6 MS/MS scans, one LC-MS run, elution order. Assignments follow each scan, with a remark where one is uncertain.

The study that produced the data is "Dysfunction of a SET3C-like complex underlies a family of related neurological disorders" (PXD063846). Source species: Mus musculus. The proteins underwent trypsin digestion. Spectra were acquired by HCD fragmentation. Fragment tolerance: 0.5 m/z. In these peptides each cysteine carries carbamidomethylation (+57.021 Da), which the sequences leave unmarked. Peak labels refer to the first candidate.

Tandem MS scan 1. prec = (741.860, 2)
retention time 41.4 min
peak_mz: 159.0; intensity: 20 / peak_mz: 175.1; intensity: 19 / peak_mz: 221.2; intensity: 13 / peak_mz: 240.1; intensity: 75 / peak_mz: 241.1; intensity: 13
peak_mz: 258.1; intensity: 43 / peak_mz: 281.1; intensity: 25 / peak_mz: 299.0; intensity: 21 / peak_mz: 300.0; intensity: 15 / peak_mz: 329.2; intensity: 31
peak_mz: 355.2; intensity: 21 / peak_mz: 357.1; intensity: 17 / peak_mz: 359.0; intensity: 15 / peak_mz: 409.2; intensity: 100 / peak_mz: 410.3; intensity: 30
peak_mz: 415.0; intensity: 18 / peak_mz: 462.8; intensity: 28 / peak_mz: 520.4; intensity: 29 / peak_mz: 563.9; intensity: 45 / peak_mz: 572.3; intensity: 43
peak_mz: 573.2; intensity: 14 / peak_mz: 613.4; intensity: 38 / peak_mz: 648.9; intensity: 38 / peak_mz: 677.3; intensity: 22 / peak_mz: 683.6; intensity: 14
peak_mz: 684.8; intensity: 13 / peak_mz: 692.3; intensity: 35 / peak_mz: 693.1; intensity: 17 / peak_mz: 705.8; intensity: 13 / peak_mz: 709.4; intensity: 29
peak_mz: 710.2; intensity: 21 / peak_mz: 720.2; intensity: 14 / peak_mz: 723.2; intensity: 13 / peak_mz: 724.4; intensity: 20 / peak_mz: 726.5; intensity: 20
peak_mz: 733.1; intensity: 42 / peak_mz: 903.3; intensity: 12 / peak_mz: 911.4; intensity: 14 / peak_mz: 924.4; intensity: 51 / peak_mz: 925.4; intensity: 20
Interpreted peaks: 175.1: y_1 +R; 409.2: y_3 +PH; 572.3: y_4 +Y; 709.4: y_5 +H; 924.4: y_7 +SQ; 462.8: y_7^2; 520.4: y_8^2 +N[+0.9840]; 563.9: y_9^2 +S; 613.4: y_10^2 +V; 648.9: y_11^2 +A; 258.1: b_3 +VSA; 357.1: b_4 +V; 911.4: b_9; 240.1: b_3-H2O; 159.0: a_2; 329.2: a_4; 692.3: y_12^2 or y_5-NH3; 733.1: precursor-H2O^2; 410.3: y_3 M+1; 573.2: y_4 M+1; 925.4: y_7 M+1
Candidate: VSAVSN[+0.9840]SQHYPHR (strong); VSAVSNSQ[+0.9840]HYPHR (very weak)
Monoisotopic mass: 1481.7011 Da
Explained intensity: 70%
Bonds covered: 9 of 12
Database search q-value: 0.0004
Order not shown by the fragments: V1-S2, S7-Q8, P11-H12

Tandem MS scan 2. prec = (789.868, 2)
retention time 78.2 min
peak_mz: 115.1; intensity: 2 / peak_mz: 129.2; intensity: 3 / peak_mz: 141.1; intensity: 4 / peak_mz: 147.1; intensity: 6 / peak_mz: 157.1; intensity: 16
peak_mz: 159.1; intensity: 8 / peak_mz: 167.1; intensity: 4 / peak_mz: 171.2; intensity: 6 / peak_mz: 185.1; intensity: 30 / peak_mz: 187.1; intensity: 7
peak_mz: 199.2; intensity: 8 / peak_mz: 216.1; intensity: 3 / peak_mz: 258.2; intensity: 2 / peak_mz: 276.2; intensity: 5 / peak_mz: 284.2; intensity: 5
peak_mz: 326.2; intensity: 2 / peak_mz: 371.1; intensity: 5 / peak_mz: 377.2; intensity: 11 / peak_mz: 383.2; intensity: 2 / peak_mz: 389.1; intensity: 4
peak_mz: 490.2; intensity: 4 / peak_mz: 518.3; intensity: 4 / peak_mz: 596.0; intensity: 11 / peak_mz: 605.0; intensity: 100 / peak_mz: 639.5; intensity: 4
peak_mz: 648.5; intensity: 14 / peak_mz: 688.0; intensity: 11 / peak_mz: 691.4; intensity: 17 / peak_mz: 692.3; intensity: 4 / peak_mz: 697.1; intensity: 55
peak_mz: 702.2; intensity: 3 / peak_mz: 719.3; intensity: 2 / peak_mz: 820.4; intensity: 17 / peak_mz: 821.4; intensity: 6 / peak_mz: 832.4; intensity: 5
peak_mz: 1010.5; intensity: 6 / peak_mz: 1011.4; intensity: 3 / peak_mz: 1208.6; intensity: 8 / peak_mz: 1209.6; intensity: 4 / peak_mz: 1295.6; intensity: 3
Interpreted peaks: 147.1: y_1 +K; 276.2: y_2 +E; 377.2: y_3 +T; 490.2: y_4 +I; 691.4: y_6 +SN; 820.4: y_7 +E; 1010.5: y_8 +W[+3.9949]; 1208.6: y_10 +PT; 605.0: y_10^2; 1295.6: y_11 +S; 648.5: y_11^2; 697.1: y_12^2 +P; 187.1: b_2 +GE; 284.2: b_3 +P; 371.1: b_4 +S; 129.2: y_1-H2O; 258.2: y_2-H2O; 596.0: y_10-H2O^2; 688.0: y_12-H2O^2; 159.1: a_2; 692.3: y_6 M+1; 821.4: y_7 M+1; 1011.4: y_8 M+1; 1209.6: y_10 M+1
Candidate: GEPSPTW[+3.9949]ESNITEK (strong)
Monoisotopic mass: 1577.7209 Da
Explained intensity: 76%
Bonds covered: 10 of 13
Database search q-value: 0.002
Order not shown by the fragments: G1-E2, P5-T6, S9-N10

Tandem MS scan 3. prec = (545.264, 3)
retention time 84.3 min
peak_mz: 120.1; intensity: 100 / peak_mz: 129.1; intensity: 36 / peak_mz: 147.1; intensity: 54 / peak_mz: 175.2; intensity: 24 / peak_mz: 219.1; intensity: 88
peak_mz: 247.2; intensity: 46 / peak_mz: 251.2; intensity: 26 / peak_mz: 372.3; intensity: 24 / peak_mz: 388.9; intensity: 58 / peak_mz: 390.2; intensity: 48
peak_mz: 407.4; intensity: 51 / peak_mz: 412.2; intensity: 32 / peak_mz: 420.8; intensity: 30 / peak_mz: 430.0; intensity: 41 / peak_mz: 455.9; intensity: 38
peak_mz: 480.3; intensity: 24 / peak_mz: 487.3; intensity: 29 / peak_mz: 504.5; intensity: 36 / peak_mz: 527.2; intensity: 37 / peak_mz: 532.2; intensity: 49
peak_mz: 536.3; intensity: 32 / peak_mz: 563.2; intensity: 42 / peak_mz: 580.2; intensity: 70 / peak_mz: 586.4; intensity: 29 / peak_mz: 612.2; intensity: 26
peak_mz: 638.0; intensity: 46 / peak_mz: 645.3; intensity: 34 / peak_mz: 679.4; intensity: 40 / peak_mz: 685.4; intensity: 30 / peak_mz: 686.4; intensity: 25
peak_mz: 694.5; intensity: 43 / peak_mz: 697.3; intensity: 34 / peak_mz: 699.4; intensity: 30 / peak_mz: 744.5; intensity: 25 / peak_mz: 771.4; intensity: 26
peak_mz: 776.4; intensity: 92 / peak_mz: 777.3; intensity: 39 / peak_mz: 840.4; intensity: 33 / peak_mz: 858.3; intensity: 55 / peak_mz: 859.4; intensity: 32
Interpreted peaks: 147.1: y_1 +K; 390.2: y_4 +GAD; 580.2: y_5 +W[+3.9949]; 679.4: y_6 +V; 776.4: y_7 +P; 388.9: y_7^2; 638.0: y_11^2; 694.5: y_12^2 +I; 247.2: b_2 +FV; 771.4: b_6; 858.3: b_7 +S; 430.0: b_7^2; 744.5: b_13^2; 372.3: y_4-H2O; 219.1: a_2; 120.1: immonium F; 777.3: y_7 M+1; 859.4: b_7 M+1
Candidate: FVIHCNSPVW[+3.9949]GADK (strong)
Monoisotopic mass: 1632.7719 Da
Explained intensity: 56%
Bonds covered: 8 of 13
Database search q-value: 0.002
Order not shown by the fragments: F1-V2, H4-N6, G11-D13

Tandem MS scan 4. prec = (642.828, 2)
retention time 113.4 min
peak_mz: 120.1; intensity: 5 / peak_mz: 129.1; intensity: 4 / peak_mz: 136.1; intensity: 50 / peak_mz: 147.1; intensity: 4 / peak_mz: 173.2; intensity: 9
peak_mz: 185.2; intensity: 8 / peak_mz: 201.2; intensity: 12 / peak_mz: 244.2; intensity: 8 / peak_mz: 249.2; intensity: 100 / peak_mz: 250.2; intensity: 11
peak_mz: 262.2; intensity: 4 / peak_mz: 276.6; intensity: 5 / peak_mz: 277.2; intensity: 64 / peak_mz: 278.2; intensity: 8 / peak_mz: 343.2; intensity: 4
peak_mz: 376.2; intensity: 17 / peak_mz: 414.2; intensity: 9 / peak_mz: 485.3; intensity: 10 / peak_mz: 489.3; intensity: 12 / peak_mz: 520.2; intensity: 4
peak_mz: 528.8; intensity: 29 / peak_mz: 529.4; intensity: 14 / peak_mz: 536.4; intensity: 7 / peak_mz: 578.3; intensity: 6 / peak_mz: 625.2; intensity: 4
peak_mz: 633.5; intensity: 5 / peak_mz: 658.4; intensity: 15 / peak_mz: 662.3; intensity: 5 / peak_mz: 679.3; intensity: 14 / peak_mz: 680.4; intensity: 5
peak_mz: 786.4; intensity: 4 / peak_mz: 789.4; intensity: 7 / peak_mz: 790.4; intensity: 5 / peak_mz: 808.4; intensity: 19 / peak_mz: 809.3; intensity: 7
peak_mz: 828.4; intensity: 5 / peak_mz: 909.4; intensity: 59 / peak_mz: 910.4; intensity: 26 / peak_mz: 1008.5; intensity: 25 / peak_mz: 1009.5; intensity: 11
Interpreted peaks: 147.1: y_1 +K; 262.2: y_2 +D; 489.3: y_4 +LN; 679.3: y_5 +W[+3.9949]; 808.4: y_6 +E; 909.4: y_7 +T; 1008.5: y_8 +V; 277.2: b_2 +YL; 129.1: y_1-H2O; 662.3: y_5-NH3; 249.2: a_2; 578.3: a_5; 376.2: b_3 or y_3; 680.4: y_5 M+1; 809.3: y_6 M+1; 910.4: y_7 M+1; 1009.5: y_8 M+1
Candidate: YLVTEW[+3.9949]LNDK (strong)
Monoisotopic mass: 1283.6398 Da
Explained intensity: 61%
Bonds covered: 7 of 9
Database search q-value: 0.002
Order not shown by the fragments: Y1-L2, L7-N8

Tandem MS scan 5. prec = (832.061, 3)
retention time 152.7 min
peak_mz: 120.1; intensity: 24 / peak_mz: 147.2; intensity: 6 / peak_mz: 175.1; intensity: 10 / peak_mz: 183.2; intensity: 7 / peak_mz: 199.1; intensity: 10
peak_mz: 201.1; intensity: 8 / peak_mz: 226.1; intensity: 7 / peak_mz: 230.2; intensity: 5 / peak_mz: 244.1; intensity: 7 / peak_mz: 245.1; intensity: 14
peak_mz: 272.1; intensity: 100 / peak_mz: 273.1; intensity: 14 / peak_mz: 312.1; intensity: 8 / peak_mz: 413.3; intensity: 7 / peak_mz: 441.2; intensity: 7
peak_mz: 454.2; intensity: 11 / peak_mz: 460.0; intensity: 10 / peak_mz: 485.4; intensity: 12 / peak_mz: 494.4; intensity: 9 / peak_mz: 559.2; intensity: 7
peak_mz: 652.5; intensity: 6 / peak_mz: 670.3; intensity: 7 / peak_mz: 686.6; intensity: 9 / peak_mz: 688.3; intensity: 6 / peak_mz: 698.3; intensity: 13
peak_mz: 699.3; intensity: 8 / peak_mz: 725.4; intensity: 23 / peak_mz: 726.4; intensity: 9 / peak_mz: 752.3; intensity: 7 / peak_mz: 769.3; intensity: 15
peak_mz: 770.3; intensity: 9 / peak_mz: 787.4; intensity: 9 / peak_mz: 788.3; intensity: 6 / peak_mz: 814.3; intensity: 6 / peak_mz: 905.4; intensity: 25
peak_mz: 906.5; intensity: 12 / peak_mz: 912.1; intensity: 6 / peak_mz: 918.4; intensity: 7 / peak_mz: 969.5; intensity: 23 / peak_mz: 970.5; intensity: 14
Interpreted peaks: 175.1: y_1 +R; 272.1: y_2 +P; 725.4: y_6; 969.5: y_8 +PM[+15.9949]; 485.4: y_8^2; 230.2: b_2 +QT; 688.3: b_6; 787.4: b_7 +V; 918.4: b_8 +M; 441.2: b_4-NH3; 670.3: b_6-H2O; 769.3: b_7-H2O; 120.1: immonium F; 726.4: y_6 M+1; 770.3: b_7-H2O M+1; 970.5: y_8 M+1
Candidate: QTEVETVMSEVSGFPM[+15.9949]PQLDPR with an M+1 precursor (strong)
Monoisotopic mass: 2492.1563 Da
Explained intensity: 56%
Bonds covered: 8 of 21
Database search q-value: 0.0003
Order not shown by the fragments: Q1-T2, E3-T6, S9-F14, P15-M16, P17-D20

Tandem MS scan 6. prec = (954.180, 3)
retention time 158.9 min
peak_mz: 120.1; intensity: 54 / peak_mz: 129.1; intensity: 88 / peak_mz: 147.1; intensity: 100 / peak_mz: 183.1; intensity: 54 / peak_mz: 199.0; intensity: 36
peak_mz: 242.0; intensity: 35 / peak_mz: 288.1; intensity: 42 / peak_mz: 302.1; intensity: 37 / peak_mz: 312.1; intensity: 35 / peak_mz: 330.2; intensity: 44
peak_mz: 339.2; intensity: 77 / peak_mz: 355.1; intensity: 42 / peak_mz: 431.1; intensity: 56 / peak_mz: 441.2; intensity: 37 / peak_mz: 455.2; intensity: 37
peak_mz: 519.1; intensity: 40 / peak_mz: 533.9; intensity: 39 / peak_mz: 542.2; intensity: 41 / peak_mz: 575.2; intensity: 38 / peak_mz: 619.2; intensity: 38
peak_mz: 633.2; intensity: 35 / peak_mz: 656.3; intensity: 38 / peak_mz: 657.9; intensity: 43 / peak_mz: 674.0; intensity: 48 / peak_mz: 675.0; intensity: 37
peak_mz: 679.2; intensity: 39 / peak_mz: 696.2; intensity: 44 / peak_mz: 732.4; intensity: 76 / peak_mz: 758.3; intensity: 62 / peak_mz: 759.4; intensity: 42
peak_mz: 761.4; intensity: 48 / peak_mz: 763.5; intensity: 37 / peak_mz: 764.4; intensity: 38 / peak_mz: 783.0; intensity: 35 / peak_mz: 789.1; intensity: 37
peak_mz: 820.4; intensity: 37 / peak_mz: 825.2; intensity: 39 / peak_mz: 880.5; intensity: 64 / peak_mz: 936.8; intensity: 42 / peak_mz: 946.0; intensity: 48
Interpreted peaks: 288.1: y_2 +IR; 763.5: y_7; 820.4: y_8 +G; 758.3: y_14^2; 880.5: y_17^2 +SGV; 619.2: b_5; 732.4: b_6 +L; 120.1: immonium F
Candidate: IGEW[+3.9949]ELIQESGVPLKPLFGPGYTGIR (very weak)